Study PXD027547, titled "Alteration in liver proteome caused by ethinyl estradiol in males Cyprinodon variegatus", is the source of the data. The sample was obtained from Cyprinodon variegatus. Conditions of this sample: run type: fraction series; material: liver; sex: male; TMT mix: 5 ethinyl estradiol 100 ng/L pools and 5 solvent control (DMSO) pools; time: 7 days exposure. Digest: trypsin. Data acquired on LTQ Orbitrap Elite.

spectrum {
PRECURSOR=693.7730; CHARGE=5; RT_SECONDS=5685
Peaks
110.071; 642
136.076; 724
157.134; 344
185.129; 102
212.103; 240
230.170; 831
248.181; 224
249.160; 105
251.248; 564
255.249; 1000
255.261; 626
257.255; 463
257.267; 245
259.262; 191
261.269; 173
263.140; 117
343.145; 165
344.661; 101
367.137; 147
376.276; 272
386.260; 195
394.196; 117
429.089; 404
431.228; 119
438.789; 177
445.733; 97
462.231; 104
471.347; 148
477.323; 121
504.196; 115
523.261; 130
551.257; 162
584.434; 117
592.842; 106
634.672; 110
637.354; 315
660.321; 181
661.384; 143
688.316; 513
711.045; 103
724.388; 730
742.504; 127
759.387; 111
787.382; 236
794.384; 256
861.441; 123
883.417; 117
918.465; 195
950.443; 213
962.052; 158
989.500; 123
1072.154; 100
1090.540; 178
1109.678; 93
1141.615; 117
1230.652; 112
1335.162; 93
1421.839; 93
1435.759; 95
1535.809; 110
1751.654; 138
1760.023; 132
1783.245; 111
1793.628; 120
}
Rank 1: ALNDHHVYLEGTLLK(tmt)PNMVTAGHSC(cam)TK(tmt) 99%
Molecular formula: C146[13C]8H248N40[15N]2O44S2
Theoretical neutral mass: 3463.8110 Da
Cleavages seen: 13 of 26
Order not shown by the fragments: A1-L2, N3-H5, L9-V19
Marked peaks: 376.28 = y1 | 477.32 = y2 | 637.35 = y3 | 724.39 = y4 | 861.44 = y5 | 431.23 = y5^2 | 918.47 = y6 | 989.50 = y7 | 1090.54 = y8 | 185.13 = b2 | 551.26 = b5 | 688.32 = b6 | 344.66 = b6^2 | 787.38 = b7 | 394.20 = b7^2 | 950.44 = b8 | 523.26 = b9-H2O^2 | 157.13 = a2 | 660.32 = a6 | 759.39 = a7 | 343.15 = internal PNM | 367.14 = internal NDH | 504.20 = internal NDHH | 584.43 = internal LLK(tmt) | 110.07 = imm H | 136.08 = imm Y | 230.17 = whole tag